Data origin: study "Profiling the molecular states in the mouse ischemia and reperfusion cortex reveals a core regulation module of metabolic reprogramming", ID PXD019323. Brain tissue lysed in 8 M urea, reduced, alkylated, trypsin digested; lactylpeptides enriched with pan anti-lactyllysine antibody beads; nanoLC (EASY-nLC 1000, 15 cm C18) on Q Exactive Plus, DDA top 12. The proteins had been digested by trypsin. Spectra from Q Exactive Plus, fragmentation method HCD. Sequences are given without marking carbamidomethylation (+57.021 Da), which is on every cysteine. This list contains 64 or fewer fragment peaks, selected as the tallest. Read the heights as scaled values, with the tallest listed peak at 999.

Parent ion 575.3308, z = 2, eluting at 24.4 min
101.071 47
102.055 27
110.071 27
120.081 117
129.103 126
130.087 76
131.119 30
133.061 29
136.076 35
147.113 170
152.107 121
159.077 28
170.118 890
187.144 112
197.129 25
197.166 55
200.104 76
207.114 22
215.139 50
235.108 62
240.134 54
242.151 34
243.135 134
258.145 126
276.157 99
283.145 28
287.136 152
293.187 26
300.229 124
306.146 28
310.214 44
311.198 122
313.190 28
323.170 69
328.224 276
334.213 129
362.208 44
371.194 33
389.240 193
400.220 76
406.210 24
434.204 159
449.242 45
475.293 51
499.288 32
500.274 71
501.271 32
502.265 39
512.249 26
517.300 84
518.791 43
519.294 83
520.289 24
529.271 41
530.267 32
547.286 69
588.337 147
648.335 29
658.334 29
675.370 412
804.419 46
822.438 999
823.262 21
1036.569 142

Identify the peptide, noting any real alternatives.
LK[hydroxyisobutyryl]FSAQLEK
Match probability: 0.90
Other possibilities: none in contention

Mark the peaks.
101.071 is immonium Q; 102.055 is immonium E; 120.081 is immonium F; 129.103 is y1-18; 130.087 is y1-17; 147.113 is y1; 159.077 is int(SA); 200.104 is int(AQ); 207.114 is int(FS-28); 215.139 is int(LE-28); 235.108 is int(FS); 242.151 is int(QL); 243.135 is int(LE); 258.145 is y2-18; 276.157 is y2; 287.136 is int(SAQ); 300.229 is a2; 306.146 is int(FSA); 310.214 is b2-18; 311.198 is b2-17; 313.190 is int(AQL); 328.224 is b2; 334.213 is int(K[hydroxyisobutyryl]F-28); 362.208 is int(K[hydroxyisobutyryl]F); 371.194 is int(QLE); 389.240 is y3; 400.220 is int(SAQL); 434.204 is int(FSAQ); 449.242 is int(K[hydroxyisobutyryl]FS); 475.293 is b3; 499.288 is y4-18; 500.274 is y4-17; 517.300 is y4; 518.791 is y8^2+; 588.337 is y5; 675.370 is y6; 822.438 is y7; 1036.569 is y8

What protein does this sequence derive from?
Glycogen phosphorylase, brain form (Pygb, Q8CI94), residues 544 to 552.

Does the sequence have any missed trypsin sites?
No missed sites.

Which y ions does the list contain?
y1, y2, y3, y4, y5, y6, y7 and y8.